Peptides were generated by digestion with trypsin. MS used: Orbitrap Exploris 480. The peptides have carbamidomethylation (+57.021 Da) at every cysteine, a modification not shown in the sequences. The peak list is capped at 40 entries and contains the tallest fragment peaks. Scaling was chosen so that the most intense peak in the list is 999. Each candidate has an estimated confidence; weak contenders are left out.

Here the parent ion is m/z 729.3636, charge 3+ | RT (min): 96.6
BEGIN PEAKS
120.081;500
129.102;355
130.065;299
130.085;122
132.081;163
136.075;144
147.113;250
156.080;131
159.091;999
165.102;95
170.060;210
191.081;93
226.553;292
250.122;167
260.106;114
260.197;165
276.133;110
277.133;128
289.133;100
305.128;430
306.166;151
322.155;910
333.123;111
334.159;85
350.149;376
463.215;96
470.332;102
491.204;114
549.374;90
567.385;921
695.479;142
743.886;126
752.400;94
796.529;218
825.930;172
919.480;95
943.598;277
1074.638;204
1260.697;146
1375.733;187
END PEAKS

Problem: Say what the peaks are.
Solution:
147.11 y1+ +K
260.20 y2+ +L
470.33 y4+ +PI
567.39 y5+ +P
695.48 y6+ +K
796.53 y7+ +T
943.60 y8+ +F
1074.64 y9+ +M
1260.70 y11+ +GE
1375.73 y12+ +D
752.40 y13++ +Q
825.93 y14++ +F
350.15 b2+ +WY
129.10 y1-H2O+
130.09 y1-NH3+
743.89 y13-NH3++
322.16 a2+
276.13 FQ internal
120.08 Imm-F
136.08 Imm-Y
159.09 Imm-W

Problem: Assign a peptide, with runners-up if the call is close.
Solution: WYWFQDGEMFTKPPILK
Match probability: 99%
Close rivals: n/a

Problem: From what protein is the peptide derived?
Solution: Lipoprotein (Ferpe_0451, H9UAP8), residues 59 to 75.

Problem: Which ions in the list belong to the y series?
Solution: y1, y2, y4, y5, y6, y7, y8, y9, y11, y12, y13 and y14.